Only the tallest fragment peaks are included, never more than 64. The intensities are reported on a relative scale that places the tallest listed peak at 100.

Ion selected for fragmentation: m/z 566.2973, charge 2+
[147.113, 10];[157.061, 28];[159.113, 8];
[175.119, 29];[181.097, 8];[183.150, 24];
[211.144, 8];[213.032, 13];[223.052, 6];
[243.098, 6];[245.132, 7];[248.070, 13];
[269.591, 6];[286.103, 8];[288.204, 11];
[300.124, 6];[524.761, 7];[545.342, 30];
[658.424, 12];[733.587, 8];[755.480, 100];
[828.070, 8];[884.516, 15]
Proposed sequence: SC[+57.0215]EPLASVLR, probability 99%
Theoretical neutral mass: 1130.5754 Da; Intensity explained: 65%; Source protein: Ribonuclease inhibitor (RNH1, P13489); Measured neutral mass: 1130.580 Da
Assignments: y1 175.119; internal PL-CO 183.150; internal PL 211.144; b2 248.070; y2 288.204; y5 545.342; y6 658.424; y7 755.480; y8 884.516

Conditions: Material from Homo sapiens was analysed. Protein digestion was performed with trypsin. Fragmentation: HCD; instrument: Q Exactive.